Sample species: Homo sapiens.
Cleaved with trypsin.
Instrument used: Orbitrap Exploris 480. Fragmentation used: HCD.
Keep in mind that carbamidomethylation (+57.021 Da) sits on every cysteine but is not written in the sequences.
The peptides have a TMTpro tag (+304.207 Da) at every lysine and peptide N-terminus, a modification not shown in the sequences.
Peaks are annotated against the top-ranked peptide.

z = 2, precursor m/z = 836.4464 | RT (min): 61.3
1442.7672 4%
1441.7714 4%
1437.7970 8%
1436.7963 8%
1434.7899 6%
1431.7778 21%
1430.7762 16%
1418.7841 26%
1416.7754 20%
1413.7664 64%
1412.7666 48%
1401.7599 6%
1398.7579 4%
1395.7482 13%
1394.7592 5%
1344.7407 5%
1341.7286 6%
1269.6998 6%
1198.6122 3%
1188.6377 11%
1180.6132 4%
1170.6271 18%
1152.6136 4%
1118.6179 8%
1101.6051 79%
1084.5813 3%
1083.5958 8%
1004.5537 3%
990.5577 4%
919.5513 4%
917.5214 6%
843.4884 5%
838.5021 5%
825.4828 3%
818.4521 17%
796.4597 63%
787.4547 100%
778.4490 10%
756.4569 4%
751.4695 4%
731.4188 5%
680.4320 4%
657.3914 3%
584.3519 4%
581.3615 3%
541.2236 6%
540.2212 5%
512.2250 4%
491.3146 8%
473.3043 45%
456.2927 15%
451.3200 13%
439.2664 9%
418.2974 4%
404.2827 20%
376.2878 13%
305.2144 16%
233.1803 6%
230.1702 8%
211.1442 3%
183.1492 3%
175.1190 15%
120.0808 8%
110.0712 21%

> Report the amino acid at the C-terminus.
Arginine, written R.

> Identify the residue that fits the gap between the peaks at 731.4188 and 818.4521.
A gap of 87.0333 fits serine (S), residue mass 87.0320.

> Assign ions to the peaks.
  120.0808 imm F
  175.1190 y1
  183.1492 int(PL-CO)
  211.1442 int(PL)
  305.2144 whole tag
  376.2878 a1
  404.2827 b1
  439.2664 y4-NH3
  456.2927 y4
  473.3043 b2-H3PO4
  584.3519 y5
  657.3914 b4-H3PO4
  731.4188 y6
  756.4569 b5-H3PO4
  787.4547 parent-H3PO4++
  818.4521 y7
  843.4884 b6-H3PO4
  917.5214 y8
  990.5577 b7-H3PO4
  1004.5537 y9
  1083.5958 y10-H2O
  1084.5813 y10-NH3
  1101.6051 y10
  1118.6179 b8-H3PO4
  1170.6271 y11-H3PO4

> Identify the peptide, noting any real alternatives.
VS[Phospho]PSVSFQPLAR, high

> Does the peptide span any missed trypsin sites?
It has none.

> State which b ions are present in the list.
b1.

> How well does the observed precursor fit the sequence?
m/z (calc) = 836.4432; error = +3.9 ppm.

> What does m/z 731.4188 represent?
At m/z 731.4188: y6, corresponding to the last 6 residues (FQPLAR), charge 1+.